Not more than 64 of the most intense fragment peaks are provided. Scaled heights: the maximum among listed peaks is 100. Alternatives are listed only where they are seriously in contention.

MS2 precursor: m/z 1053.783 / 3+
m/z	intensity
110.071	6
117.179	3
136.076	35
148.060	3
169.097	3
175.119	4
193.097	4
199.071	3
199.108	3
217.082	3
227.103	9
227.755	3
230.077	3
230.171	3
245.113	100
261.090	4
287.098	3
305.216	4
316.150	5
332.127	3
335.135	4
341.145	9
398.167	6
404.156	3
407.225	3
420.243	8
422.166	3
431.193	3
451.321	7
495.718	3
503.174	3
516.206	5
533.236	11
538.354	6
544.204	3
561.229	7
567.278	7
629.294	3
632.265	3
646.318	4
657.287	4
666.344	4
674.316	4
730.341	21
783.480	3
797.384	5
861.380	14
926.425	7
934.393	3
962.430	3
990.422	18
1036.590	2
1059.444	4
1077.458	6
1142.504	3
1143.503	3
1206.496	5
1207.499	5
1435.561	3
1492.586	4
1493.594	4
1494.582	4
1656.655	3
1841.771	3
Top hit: (+304.21)-DM(+15.99)YMESEGGDGYLAPENGYLMEAAPE (prob. 0.90)
Molecular formula: C129[13C]7H200N28[15N]2O50S3
Calculated mass: 3158.3367 Da
Matched intensity: 76%
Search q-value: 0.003
Protein's organism: Homo sapiens
Neutral mass: 3158.327 Da
Order not shown by the fragments: G8-D10, Y12-A23
Identified fragments: y1 at 148.060; y2 at 245.113; y3 at 316.150; b1 at 420.243; b2 at 567.278; b3 at 730.341; b4 at 861.380; b5 at 990.422; b6 at 1077.458; b7 at 1206.496; b10 at 1435.561; b11 at 1492.586; y2-H2O at 227.103; y9-H2O at 962.430; b3-CH4SO at 666.344; b4-CH4SO at 797.384; b5-CH4SO at 926.425; b6-H2O at 1059.444; b7-CH4SO at 1142.504; internal AP at 169.097; internal ES-H2O at 199.071; internal ES at 217.082; internal GGD at 230.077; internal ME at 261.090; internal GGDG at 287.098; internal MEA at 332.127; internal NGY at 335.135; internal PEN at 341.145; internal PENG at 398.167; internal PENGY at 561.229; internal PENGYL at 674.316; imm Y at 136.076; tag ion at 305.216; b7-CH4SO isotope at 1143.503; b7 isotope at 1207.499; b11 isotope at 1493.594

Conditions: The sample analysed here came from Homo sapiens. Conditions of this sample: material: cells. Enzymatic digestion was performed using trypsin. MS2 fragmentation method: HCD.